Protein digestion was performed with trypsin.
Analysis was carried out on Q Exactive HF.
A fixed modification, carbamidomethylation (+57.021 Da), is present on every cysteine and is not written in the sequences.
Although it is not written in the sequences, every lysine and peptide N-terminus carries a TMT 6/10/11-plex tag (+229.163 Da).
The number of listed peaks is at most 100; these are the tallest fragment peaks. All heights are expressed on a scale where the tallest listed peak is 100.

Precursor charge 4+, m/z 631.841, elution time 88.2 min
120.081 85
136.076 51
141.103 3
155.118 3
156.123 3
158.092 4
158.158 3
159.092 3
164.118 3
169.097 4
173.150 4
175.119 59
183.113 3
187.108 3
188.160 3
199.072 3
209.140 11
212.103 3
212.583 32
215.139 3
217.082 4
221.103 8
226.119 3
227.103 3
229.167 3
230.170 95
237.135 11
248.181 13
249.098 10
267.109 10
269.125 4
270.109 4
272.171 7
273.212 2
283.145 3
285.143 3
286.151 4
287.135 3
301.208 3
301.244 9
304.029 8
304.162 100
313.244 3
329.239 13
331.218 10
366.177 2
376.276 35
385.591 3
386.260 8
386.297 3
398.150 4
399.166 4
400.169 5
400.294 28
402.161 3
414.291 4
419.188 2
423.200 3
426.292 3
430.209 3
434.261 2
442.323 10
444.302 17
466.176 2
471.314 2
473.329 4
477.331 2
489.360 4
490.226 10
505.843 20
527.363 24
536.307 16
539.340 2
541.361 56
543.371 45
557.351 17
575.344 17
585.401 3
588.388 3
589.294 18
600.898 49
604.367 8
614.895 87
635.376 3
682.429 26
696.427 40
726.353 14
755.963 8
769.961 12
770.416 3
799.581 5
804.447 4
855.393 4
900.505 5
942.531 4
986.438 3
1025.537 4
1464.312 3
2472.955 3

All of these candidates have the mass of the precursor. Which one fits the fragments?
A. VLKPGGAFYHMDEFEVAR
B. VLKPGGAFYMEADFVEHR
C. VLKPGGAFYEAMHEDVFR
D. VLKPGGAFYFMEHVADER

Candidate D: VLKPGGAFYFMEHVADER.

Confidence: 99%
Peaks accounted for:
- y1+, 175.12
- y2+, 304.16
- y3+, 419.19
- y4+, 490.23
- y5+, 589.29
- y6+, 726.35
- y7+, 855.39
- y8+, 986.44
- b1+, 329.24
- b2+, 442.32
- b3+, 799.58
- b3++, 400.29
- b5++, 477.33
- b6++, 505.84
- b7++, 541.36
- b8++, 614.90
- b9++, 696.43
- b10++, 769.96
- y1-NH3+, 158.09
- y2-H2O+, 286.15
- y2-NH3+, 287.14
- y3-NH3+, 402.16
- a1+, 301.24
- internal-HV-CO, 209.14
- internal-PGG, 212.10
- internal-HV, 237.14
- internal-EH-H2O, 249.10
- internal-EH, 267.11
- internal-EHV, 366.18
- internal-MEH, 398.15
- internal-HVAD, 423.20
- internal-PGGAF, 430.21
- imm(F), 120.08
- imm(Y), 136.08
- intact tag, 230.17